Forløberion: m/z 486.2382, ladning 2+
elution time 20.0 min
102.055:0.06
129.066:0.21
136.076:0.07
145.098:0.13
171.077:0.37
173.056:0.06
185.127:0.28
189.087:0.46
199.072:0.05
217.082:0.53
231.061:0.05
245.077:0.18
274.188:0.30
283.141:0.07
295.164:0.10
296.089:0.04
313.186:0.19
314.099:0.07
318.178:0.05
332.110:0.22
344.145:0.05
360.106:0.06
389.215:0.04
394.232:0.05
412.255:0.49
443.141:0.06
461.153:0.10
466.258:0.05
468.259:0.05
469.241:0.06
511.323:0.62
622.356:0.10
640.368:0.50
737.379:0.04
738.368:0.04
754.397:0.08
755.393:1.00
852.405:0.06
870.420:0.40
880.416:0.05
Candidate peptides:
1. TDDEVVQR[+10.0083] (prob. 99%)
PTMs: a heavy SILAC label on R8
Chemical formula: C32[13C]6H64N8[15N]4O17
Monoisotopic mass: 970.4595 Da
Cleavages seen: 7 of 7
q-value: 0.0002
Source protein: Endoplasmin (HSP90B1, P14625)
Location: 44-51
Taxon: Homo sapiens
Peaks accounted for: [(755.393, "y6"), (511.323, "y4"), (217.082, "b2"), (640.368, "y5"), (412.255, "y3"), (189.087, "a2"), (870.420, "y7"), (185.127, "y1"), (332.110, "b3"), (313.186, "y2"), (245.077, "DE internal"), (461.153, "b4"), (622.356, "y5-H2O"), (314.099, "b3-H2O"), (360.106, "DDE internal"), (852.405, "y7-H2O"), (443.141, "b4-H2O"), (102.055, "immonium E"), (344.145, "DEV internal"), (231.061, "DD internal"), (199.072, "b2-H2O"), (738.368, "y6-NH3"), (737.379, "y6-H2O")]

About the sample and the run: Species of origin: Homo sapiens. Sample details: strain: HAP1; material: cells; dose: 5 µM; time: 4 hours; extract: diGly (ubiquitin remnant) peptide enrichment. Proteins were digested with trypsin. The fragmentation method was HCD, and the measurements were made on Q Exactive Plus.